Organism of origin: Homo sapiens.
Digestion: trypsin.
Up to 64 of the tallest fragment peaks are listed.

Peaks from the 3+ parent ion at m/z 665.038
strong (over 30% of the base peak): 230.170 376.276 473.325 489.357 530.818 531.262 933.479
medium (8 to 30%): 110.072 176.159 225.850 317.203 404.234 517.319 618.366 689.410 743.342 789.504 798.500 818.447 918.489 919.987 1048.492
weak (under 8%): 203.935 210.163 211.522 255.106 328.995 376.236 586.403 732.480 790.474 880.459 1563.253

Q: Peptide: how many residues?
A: It has 15 residues.

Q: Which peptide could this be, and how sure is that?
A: (tmt)-SSLTAEDDRGGSVIK(tmt)
Assignment confidence: 99%

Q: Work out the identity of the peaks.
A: 230.170 cleaved tag | 317.203 b1 | 376.236 a2 | 376.276 y1 | 404.234 b2 | 489.357 y2 | 517.319 b3 | 530.818 y8++ | 618.366 b4 | 689.410 b5 | 732.480 y5 | 789.504 y6 | 818.447 b6 | 933.479 b7 | 1048.492 b8

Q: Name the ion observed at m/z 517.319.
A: What appears at m/z 517.319 is b3, namely the first 3 residues (SSL), charge 1+.

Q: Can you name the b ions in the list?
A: b1, b2, b3, b4, b5, b6, b7 and b8.

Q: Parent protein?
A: Serine/threonine-protein kinase Nek3 (NEK3, P51956), residues 383 to 397.